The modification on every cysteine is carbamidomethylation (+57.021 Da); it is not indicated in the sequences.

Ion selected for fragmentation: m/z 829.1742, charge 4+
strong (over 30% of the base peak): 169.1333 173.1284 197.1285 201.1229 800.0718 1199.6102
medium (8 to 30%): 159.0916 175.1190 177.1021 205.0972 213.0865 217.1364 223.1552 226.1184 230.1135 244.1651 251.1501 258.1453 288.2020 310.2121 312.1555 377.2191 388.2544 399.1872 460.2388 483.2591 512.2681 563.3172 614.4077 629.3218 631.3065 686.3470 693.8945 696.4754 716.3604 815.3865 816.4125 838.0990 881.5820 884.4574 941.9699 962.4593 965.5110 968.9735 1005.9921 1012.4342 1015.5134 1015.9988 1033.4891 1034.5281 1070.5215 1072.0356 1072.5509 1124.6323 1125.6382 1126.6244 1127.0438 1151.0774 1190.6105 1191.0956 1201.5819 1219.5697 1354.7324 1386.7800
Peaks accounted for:
y3	388.2544
y12	1386.7800
y12++	693.8945
y15++	884.4574
y16++	941.9699
y17++	1015.5134
y18++	1072.0356
y20++	1151.0774
y21++	1199.6102
y21+++	800.0718
b2	201.1229
b3	258.1453
y6-NH3	686.3470
y21-H2O++	1190.6105
y21-NH3++	1191.0956
a2	173.1284
int(PVL)	310.2121
int(DPV)	312.1555
int(SDPV)	399.1872
int(PGTLFD)	631.3065
Likeliest peptide: TVGFSDPVLPGTLFDEHDVRPAFLAEDQIK (prob. 0.90)
Modifications: none
Bond coverage: 10 of 29
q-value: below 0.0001
Protein: Isethionate TRAP transporter (iseK, Q5LQX4)
Species: Ruegeria pomeroyi
Residues whose order the peaks leave open: T1-V2, F4-L9, G11-T12, E16-D18, V19-D27, Q28-K30

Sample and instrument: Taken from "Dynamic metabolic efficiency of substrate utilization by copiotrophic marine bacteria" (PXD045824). Species in the dataset: Alteromonas macleodii and Ruegeria pomeroyi DSS-3. Sample details: strain: DSS-3; material: cells; medium: glucose + acetate. The digesting enzyme was trypsin. The measurements were made on Orbitrap Fusion.